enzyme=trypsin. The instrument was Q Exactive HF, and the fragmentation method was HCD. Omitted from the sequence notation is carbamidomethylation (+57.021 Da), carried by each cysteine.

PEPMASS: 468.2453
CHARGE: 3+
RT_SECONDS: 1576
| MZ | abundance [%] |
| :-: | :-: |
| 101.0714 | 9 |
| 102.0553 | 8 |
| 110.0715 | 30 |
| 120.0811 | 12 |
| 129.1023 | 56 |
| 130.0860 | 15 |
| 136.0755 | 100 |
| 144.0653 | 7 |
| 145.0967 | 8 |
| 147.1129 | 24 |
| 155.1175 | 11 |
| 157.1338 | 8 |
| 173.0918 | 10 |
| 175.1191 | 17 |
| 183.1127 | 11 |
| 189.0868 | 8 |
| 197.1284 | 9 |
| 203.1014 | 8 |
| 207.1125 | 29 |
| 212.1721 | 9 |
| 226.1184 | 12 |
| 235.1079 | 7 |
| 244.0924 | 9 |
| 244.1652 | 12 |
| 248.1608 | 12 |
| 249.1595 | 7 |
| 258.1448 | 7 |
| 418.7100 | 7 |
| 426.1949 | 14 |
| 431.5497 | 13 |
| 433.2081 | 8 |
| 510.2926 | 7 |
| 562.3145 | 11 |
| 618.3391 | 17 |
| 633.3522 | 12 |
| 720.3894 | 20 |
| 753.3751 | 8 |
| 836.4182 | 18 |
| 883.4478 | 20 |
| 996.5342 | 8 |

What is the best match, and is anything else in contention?
YATALYSAASKEK (99%)

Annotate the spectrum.
147.11 [y1], 562.31 [y5], 633.35 [y6], 720.39 [y7], 883.45 [y8], 996.53 [y9], 235.11 [b2], 129.10 [y1-H2O], 130.09 [y1-NH3], 258.14 [y2-H2O], 207.11 [a2], 145.10 [AT-CO internal], 173.09 [AT internal], 102.06 [imm(E)], 136.08 [imm(Y)]

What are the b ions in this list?
b2.

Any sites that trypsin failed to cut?
Uncut after K11; total 1.